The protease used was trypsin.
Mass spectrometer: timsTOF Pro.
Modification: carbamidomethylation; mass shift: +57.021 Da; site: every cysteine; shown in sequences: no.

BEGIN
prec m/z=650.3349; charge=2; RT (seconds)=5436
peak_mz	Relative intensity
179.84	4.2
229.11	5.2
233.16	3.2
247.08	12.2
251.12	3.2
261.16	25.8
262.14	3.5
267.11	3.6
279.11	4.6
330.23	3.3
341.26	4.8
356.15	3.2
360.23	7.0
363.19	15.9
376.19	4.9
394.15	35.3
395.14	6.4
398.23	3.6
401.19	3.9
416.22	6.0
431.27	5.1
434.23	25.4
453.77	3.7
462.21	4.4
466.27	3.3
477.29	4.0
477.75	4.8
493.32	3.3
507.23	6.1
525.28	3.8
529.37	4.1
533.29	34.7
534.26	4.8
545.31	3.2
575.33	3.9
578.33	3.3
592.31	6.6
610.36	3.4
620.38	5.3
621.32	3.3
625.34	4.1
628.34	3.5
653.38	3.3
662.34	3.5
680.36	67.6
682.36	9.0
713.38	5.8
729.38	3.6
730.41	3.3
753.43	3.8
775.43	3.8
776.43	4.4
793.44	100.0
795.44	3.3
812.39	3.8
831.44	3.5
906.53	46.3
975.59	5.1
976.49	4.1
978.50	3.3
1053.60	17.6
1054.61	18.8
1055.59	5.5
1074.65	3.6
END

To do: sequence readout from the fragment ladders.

The precursor has m/z 650.3349 and charge 2+, which gives a neutral mass of 1298.655 Da.

For the y series, read from the C-terminus and start from water plus a proton (19.018):
y2 262.14: +243.12 = perhaps D + K, or R + S (order unknown)
y3 363.19: +101.05 = T
y4 434.23: +71.04 = A
y5 533.29: +99.06 = V
y6 680.36: +147.07 = F
y7 793.44: +113.08 = L/I
y8 906.53: +113.09 = L/I
y9 1053.60: +147.07 = F
Gap from the last y ion to MH+: 246.06 = perhaps D + M (order unknown)

Take a proton (1.007) as the start and read the b series from the N-terminus:
b2 247.08: +246.07 = perhaps D + M (order unknown)
b3 394.15: +147.07 = F
b4 507.23: +113.08 = L/I

These singly charged ions give only part of the sequence: {246.07}FLLFVAT{243.12}. L stands for leucine or isoleucine, which have the same mass.

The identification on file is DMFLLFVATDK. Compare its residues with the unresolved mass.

246.07 Da is DM, whose residues add up to 246.067.
243.12 Da is DK, whose residues add up to 243.122.
Its calculated mass is 1298.658 Da, and the precursor gives 1298.655.

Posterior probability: 99%
Marked peaks: y2+ = 262.14, y3+ = 363.19, y4+ = 434.23, y5+ = 533.29, y6+ = 680.36, y7+ = 793.44, y8+ = 906.53, y8++ = 453.77, y9+ = 1053.60, b2+ = 247.08, b3+ = 394.15, b4+ = 507.23, y4-H2O+ = 416.22, y6-H2O+ = 662.34, y7-H2O+ = 775.43, y7-NH3+ = 776.43, internal-FL-CO = 233.16, internal-FL = 261.16, internal-MF = 279.11, internal-LFV = 360.23, internal-LFVA = 431.27, y9+ 13C = 1054.61